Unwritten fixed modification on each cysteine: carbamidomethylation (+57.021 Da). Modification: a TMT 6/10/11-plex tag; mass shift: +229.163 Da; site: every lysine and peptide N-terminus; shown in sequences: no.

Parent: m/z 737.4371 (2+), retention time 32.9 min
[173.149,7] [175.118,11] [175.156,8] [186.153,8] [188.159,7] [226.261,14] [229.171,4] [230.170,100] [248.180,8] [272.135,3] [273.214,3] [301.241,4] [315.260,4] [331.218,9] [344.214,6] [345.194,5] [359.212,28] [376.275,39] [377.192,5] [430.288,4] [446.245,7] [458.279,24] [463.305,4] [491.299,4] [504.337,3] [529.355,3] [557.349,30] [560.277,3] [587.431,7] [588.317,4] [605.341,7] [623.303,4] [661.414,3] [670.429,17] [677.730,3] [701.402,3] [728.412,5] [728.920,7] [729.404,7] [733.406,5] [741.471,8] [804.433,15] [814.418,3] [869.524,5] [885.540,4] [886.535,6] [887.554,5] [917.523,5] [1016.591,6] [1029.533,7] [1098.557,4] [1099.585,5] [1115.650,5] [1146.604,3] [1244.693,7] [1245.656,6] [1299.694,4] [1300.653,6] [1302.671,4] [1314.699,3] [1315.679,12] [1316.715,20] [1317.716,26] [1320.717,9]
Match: EVVIAQNDK (0.99)
PTMs: only the fixed ones
Elemental formula: C59[13C]8H114N14[15N]2O20
Share of listed intensity explained: 54%
Backbone bonds with an ion: 8 of 8
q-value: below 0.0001
Peak identities:
230.170 → cleaved tag
331.218 → a1
359.212 → b1
376.275 → y1
430.288 → a2
458.279 → b2
491.299 → y2
529.355 → a3
557.349 → b3
588.317 → y3-NH3
605.341 → y3
670.429 → b4
728.920 → prec-NH3^2
733.406 → y4
741.471 → b5
804.433 → y5
869.524 → b6
917.523 → y6
1016.591 → y7
1115.650 → y8

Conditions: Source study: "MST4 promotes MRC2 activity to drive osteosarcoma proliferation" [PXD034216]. Source species: Homo sapiens. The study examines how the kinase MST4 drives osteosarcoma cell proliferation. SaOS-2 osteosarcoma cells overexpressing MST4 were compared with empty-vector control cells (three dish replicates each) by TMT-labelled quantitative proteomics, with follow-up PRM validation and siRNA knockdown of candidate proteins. The sample: strain: SaOS-2; material: osteosarcoma cells; tmt mix: MST4 overexpression and empty vector control, three replicates each. Proteolysis: trypsin. Run on Orbitrap Fusion, fragmented with HCD.